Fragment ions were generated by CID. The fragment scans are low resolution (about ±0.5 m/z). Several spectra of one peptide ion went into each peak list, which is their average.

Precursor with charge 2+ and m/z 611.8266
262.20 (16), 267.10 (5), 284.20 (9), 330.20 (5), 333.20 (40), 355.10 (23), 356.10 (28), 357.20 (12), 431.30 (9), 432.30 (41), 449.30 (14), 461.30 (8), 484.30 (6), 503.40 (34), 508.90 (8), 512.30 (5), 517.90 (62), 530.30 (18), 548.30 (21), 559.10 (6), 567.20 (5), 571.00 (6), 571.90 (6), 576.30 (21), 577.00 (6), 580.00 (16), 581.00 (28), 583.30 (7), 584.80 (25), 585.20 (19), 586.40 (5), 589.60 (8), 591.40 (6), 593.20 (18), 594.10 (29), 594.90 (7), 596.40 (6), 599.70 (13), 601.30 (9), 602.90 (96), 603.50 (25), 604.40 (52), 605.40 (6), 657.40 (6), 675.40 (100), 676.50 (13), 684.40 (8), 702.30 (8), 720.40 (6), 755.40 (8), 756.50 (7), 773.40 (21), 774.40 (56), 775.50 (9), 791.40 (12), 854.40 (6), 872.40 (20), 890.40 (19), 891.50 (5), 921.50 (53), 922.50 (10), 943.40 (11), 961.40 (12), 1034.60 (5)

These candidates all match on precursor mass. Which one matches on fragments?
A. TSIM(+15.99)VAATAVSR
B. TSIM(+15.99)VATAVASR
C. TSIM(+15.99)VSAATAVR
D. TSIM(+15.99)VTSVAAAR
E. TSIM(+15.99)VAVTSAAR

(B)

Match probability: 0.99
Marked peaks: 262.20 [y2], 333.20 [y3], 432.30 [y4], 503.40 [y5], 604.40 [y6], 675.40 [y7], 774.40 [y8], 921.50 [y9], 461.30 [y9(2+)], 1034.60 [y10], 517.90 [y10(2+)], 449.30 [b4], 548.30 [b5], 720.40 [b7], 791.40 [b8], 890.40 [b9], 961.40 [b10], 657.40 [y7-18], 284.20 [b3-18], 431.30 [b4-18], 530.30 [b5-18], 601.30 [b6-18], 702.30 [b7-18], 773.40 [b8-18], 872.40 [b9-18], 591.40 [a6], 602.90 [parent-18(2+)], 605.40 [y6+i], 676.50 [y7+i], 775.50 [y8+i], 891.50 [b9+i], 922.50 [y9+i]